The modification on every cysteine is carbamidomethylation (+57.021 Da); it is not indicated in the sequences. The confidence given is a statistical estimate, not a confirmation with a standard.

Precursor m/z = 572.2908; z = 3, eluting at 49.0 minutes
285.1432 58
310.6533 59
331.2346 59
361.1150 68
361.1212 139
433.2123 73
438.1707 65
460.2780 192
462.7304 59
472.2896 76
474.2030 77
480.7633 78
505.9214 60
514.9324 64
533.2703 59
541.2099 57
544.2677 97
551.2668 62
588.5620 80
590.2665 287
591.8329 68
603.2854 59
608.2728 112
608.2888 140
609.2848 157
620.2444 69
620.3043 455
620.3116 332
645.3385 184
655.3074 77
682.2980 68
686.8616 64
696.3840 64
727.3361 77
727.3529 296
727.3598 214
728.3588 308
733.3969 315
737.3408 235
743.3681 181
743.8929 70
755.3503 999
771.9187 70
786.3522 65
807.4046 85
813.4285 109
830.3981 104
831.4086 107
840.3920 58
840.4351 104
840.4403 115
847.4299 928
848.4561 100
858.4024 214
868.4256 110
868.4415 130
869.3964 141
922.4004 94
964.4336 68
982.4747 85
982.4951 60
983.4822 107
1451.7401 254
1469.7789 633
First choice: ENHGLGFINICEALK
Reliability: near certain, 99%
Modified residues: only the fixed ones | Chemical formula: C75H119N21O23S | Monoisotopic mass: 1713.8508 Da | Matched intensity: 48% | Bond coverage: 9 of 14 | Protein match: UDP-N-acetylglucosamine 2-epimerase (non-hydrolyzing) (D1632_06575, A0A3M7LBQ0) | Organism: Chryseobacterium nematophagum | Measured neutral mass: 1713.851 Da | Residues whose order the peaks leave open: E1-G4, A13-K15
Fragment matches:
310.6533	y5^2
331.2346	y3
361.1150	int CEA
438.1707	b4
460.2780	y4
474.2030	int ICEA
480.7633	y8^2
551.2668	b5
590.2665	b6-18
603.2854	y5-17
608.2728	b6
620.3043	y5
727.3529	a7
733.3969	y6
737.3408	b7-18
755.3503	b7
830.3981	y7-17
831.4086	y7-17+i
840.4351	a8
847.4299	y7
868.4256	b8
982.4747	b9

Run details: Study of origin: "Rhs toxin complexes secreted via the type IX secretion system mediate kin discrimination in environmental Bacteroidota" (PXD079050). organism=Chryseobacterium nematophagum. Experimental condition: material: culture supernatant (secreted proteins); time: overnight culture; extract: TCA precipitation. Proteolysis: trypsin. Measured on timsTOF HT.